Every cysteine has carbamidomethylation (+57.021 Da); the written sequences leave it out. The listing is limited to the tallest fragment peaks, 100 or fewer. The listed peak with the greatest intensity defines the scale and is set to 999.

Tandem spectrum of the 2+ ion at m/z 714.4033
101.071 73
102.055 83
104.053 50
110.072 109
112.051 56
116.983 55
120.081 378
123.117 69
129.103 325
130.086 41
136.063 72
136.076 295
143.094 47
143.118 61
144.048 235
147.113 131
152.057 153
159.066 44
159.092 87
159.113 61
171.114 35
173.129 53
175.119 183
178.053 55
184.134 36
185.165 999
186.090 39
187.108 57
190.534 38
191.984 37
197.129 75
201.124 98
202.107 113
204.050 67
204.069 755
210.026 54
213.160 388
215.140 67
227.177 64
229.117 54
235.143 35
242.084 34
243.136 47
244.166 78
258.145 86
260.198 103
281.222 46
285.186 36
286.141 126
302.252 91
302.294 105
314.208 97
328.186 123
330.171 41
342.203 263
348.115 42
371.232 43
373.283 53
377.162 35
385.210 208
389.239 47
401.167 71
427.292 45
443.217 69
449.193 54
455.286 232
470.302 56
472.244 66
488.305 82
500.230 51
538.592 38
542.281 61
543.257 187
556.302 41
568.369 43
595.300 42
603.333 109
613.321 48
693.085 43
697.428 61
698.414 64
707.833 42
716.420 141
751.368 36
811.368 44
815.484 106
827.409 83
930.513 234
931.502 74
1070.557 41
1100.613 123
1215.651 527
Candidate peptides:
- VIDGLDVLDVIEK, probability 99%
Molecular formula: C64H110N14O22 | Precursor error: +0.1 ppm | Backbone bonds with an ion: 10 of 12 | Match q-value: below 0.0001 | Measured neutral mass: 1426.792 Da
Assignments:
* 185.165 = a2
* 1215.651 = y11
* 213.160 = b2
* 129.103 = y1-H2O
* 342.203 = int VIE
* 930.513 = y8
* 385.210 = b4
* 716.420 = y6
* 147.113 = y1
* 286.141 = int IDG
* 1100.613 = y10
* 328.186 = b3
* 603.333 = y5
* 815.484 = y7
* 258.145 = y2-H2O
* 102.055 = imm(E)
* 488.305 = y4
* 401.167 = int DGLD
* 443.217 = int DVLD
* 698.414 = y6-H2O
* 470.302 = y4-H2O
* 613.321 = b6
* 389.239 = y3
* 371.232 = y3-H2O
* 595.300 = b6-H2O
* 130.086 = y1-NH3

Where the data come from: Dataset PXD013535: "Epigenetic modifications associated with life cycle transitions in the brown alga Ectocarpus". The sample was sourced from Ectocarpus siliculosus. Conditions of this sample: strain: Ec32; material: histones from isolated nuclei; extract: acid-extracted histones, SDS-PAGE gel band, protease digest. The digestion used trypsin. How were the spectra acquired? On Q Exactive HF-X, using HCD.